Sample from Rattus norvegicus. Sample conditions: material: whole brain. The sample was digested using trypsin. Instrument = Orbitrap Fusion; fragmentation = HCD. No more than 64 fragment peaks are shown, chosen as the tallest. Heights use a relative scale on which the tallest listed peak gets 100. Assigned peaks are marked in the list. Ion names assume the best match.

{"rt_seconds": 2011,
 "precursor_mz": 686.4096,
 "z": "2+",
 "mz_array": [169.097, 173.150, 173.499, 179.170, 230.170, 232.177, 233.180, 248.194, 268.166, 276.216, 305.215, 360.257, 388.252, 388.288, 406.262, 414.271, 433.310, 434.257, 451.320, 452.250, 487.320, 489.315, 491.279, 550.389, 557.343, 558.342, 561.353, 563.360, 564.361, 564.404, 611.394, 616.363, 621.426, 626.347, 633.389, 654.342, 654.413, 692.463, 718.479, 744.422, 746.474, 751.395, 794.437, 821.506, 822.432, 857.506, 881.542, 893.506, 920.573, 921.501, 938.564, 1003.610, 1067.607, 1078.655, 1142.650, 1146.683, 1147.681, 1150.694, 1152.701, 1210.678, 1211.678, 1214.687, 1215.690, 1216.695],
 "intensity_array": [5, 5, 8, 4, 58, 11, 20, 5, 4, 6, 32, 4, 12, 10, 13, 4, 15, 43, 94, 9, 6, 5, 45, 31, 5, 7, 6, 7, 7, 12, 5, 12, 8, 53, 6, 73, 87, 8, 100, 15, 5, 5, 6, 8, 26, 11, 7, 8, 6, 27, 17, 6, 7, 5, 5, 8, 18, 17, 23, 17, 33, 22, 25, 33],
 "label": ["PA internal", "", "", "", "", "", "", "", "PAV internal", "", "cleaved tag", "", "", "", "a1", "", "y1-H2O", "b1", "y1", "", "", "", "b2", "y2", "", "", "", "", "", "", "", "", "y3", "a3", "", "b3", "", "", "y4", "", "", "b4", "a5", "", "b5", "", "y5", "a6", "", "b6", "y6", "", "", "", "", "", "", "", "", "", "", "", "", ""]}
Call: [+304.2071]-EGYPAVK[+304.2071]
ID confidence: very strong, 99%
Lower-ranked matches: none close
PTMs: a TMTpro tag on the N-terminus and a TMTpro tag on K7
Precursor error: -0.6 ppm
Explained intensity: 51%
Source protein: Protein-serine/threonine kinase (Pdk3, A6IPZ9)
Precursor neutral mass: 1370.805 Da
Residues whose order the peaks leave open: none